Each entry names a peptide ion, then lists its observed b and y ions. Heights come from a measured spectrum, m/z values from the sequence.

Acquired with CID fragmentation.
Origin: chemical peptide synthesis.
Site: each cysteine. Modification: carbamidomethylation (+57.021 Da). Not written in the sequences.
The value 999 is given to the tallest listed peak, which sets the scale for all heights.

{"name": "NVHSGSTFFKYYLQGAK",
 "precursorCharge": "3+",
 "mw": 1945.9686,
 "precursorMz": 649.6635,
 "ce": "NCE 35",
 "peakList": [[1117.604,32,"y9"],[1105.542,16,"b10"],[977.448,113,"b9"],[970.536,48,"y8"],[900.939,32,"b16(2+)"],[867.436,999,"y15(2+)"],[842.441,725,"y7"],[836.910,32,"b14(2+)"],[830.379,48,"b8"],[798.906,628,"y14(2+)"],[772.880,16,"b13(2+)"],[755.390,193,"y13(2+)"],[716.338,32,"b12(2+)"],[683.311,16,"b7"],[679.377,129,"y6"],[634.807,81,"b11(2+)"],[632.840,258,"y10(2+)"],[582.263,32,"b6"],[559.306,81,"y9(2+)"],[553.275,32,"b10(2+)"],[516.314,64,"y5"],[485.771,64,"y8(2+)"],[438.210,32,"b4"],[421.724,32,"y7(2+)"],[403.230,32,"y4"],[351.178,64,"b3"],[275.171,16,"y3"],[219.608,16,"b4(2+)"],[214.119,16,"b2"]]}

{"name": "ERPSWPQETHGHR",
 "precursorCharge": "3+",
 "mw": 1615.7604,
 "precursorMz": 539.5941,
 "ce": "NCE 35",
 "peakList": [[1111.517,104,"b9"],[1010.469,146,"b8"],[961.460,125,"y8"],[881.426,166,"b7"],[864.407,125,"y7"],[744.366,21,"y12(2+)"],[736.349,520,"y6"],[721.832,500,"b12(2+)"],[666.316,666,"y11(2+)"],[656.315,999,"b5"],[653.302,125,"b11(2+)"],[624.791,187,"b10(2+)"],[617.789,42,"y10(2+)"],[607.306,458,"y5"],[574.273,104,"y9(2+)"],[556.262,42,"b9(2+)"],[506.258,562,"y4"],[481.234,978,"y8(2+)"],[470.236,62,"b4"],[441.217,437,"b7(2+)"],[432.707,62,"y7(2+)"],[383.204,42,"b3"],[377.188,125,"b6(2+)"],[369.199,541,"y3"],[368.678,62,"y6(2+)"],[328.661,42,"b5(2+)"],[312.178,83,"y2"],[304.157,208,"y5(2+)"],[286.151,187,"b2"],[253.633,146,"y4(2+)"],[175.119,229,"y1"]]}

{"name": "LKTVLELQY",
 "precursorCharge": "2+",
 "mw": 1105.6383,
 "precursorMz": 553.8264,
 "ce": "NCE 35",
 "peakList": [[993.562,20,"y8"],[925.572,949,"b8"],[865.467,240,"y7"],[797.513,529,"b7"],[764.419,50,"y6"],[684.429,999,"b6"],[665.350,300,"y5"],[497.284,30,"y8(2+)"],[463.289,490,"b8(2+)"],[442.302,320,"b4"],[423.224,629,"y3"],[399.260,70,"b7(2+)"],[343.234,60,"b3"],[310.140,290,"y2"],[242.186,410,"b2"],[182.081,300,"y1"]]}

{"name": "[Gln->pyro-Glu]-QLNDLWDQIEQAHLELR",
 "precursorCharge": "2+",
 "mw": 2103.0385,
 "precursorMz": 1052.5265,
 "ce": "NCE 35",
 "peakList": [[1929.934,90,"b16"],[1816.850,130,"b15"],[1687.807,170,"b14"],[1574.723,190,"b13"],[1537.776,220,"y12"],[1437.664,190,"b12"],[1351.696,679,"y11"],[1238.569,160,"b10"],[1236.670,539,"y10"],[1109.526,569,"b9"],[1108.611,400,"y9"],[996.442,589,"b8"],[995.527,999,"y8"],[940.469,70,"y15(2+)"],[883.447,100,"y14(2+)"],[868.384,120,"b7"],[866.484,500,"y7"],[825.934,589,"y13(2+)"],[769.392,290,"y12(2+)"],[753.357,619,"b6"],[738.426,529,"y6"],[676.352,70,"y11(2+)"],[667.389,689,"y5"],[618.838,80,"y10(2+)"],[567.277,470,"b5"],[530.330,290,"y4"],[454.193,859,"b4"],[417.246,210,"y3"],[339.166,90,"b3"]]}

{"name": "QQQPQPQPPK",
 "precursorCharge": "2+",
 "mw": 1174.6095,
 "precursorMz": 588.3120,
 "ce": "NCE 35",
 "peakList": [[1029.511,10,"b9"],[919.500,130,"y8"],[835.406,160,"b7"],[791.441,999,"y7"],[707.347,20,"b6"],[694.388,30,"y6"],[610.294,40,"b5"],[566.330,589,"y5"],[524.283,10,"y9(2+)"],[482.236,30,"b4"],[469.277,30,"y4"],[460.253,90,"y8(2+)"],[396.224,170,"y7(2+)"],[385.183,110,"b3"],[341.218,819,"y3"],[257.124,90,"b2"],[244.166,50,"y2"]]}

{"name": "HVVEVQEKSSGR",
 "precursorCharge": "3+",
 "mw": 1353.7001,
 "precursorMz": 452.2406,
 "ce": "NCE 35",
 "peakList": [[890.469,20,"y8"],[821.415,50,"b7"],[791.401,40,"y7"],[692.373,60,"b6"],[663.342,130,"y6"],[609.328,539,"y11(2+)"],[590.801,20,"b11(2+)"],[564.314,120,"b5"],[562.291,20,"b10(2+)"],[559.794,999,"y10(2+)"],[534.299,140,"y5"],[518.775,10,"b9(2+)"],[510.259,120,"y9(2+)"],[465.246,120,"b4"],[445.738,340,"y8(2+)"],[406.204,330,"y4"],[396.204,20,"y7(2+)"],[336.203,40,"b3"],[332.175,20,"y6(2+)"],[319.172,60,"y3"],[282.661,10,"b5(2+)"],[267.653,30,"y5(2+)"],[237.135,280,"b2"],[232.140,10,"y2"],[175.119,20,"y1"]]}